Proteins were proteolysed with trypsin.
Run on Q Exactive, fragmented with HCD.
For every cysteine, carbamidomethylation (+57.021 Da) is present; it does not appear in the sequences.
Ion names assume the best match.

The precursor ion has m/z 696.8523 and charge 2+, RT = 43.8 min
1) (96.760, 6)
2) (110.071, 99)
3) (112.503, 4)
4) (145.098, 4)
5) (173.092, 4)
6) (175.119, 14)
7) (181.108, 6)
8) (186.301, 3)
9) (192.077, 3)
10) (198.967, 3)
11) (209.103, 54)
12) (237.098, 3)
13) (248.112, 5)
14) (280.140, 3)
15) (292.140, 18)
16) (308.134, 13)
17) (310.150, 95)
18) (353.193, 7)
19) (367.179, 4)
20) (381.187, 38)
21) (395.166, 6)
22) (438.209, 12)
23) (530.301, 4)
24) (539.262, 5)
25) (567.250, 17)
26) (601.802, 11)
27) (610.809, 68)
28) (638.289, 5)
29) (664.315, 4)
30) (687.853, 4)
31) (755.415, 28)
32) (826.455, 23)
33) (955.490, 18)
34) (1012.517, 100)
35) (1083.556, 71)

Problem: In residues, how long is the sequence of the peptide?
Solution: 14 residues long.

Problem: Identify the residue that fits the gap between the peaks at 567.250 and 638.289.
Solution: The gap equals 71.039 and corresponds to alanine (A), which has a residue mass of 71.037.

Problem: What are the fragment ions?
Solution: y10 = 1012.52 | H immonium = 110.07 | b3 = 310.15 | y11 = 1083.56 | y12 2+ = 610.81 | int. AH = 209.10 | b4 = 381.19 | y7 = 755.42 | y8 = 826.46 | y9 = 955.49 | b3-H2O = 292.14 | b6 = 567.25 | y1 = 175.12 | b5 = 438.21 | y12-H2O 2+ = 601.80 | a4 = 353.19 | int. HAGE = 395.17 | int. AH-CO = 181.11 | b7 = 638.29 | y4 = 530.30 | b2 = 173.09 | a2 = 145.10 | prec-H2O 2+ = 687.85 | int. AHA = 280.14

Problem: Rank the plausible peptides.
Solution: TAHAGEAGPAQNIR
Confidence in the match: 0.99

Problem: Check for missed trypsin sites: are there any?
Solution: None present.